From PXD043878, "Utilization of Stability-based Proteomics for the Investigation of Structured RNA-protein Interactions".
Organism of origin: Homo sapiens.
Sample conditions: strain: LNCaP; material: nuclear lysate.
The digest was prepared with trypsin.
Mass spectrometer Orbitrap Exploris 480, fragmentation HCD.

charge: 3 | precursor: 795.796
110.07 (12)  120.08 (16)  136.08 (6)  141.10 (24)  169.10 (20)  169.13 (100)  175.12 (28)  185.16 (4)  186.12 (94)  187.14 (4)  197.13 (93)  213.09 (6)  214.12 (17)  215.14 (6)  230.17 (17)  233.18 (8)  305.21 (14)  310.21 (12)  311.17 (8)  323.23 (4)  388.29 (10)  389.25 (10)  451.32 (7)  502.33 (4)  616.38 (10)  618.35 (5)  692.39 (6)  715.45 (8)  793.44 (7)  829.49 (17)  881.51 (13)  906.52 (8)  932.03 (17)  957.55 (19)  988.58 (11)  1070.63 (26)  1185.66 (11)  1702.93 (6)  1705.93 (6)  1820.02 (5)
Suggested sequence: NVPVITGSK(tmtpro)DLQNVNITLR (confidence 0.99)
Modified residues: a TMTpro tag on K9; Elemental formula: C98[13C]7H182N28[15N]2O32; Calculated mass: 2384.3712 Da; Explained intensity: 76%; Bond coverage: 14 of 18; From protein: Prohibitin 1 (PHB1, P35232); Protein positions: 75-93
Annotation: 175.12 (y1 +R) | 389.25 (y3 +TL) | 502.33 (y4 +I) | 616.38 (y5 +N) | 715.45 (y6 +V) | 829.49 (y7 +N) | 957.55 (y8 +Q) | 1070.63 (y9 +L) | 1185.66 (y10 +D) | 881.51 (y13++ +GSK(tmtpro)) | 932.03 (y14++ +T) | 988.58 (y15++ +I) | 214.12 (b2 +NV) | 311.17 (b3 +P) | 186.12 (a2) | 169.13 (internal-VP-CO) | 187.14 (internal-IT-CO) | 197.13 (internal-VP) | 215.14 (internal-IT) | 310.21 (internal-PVI) | 692.39 (internal-GSK(tmtpro)D) | 305.21 (cleaved tag)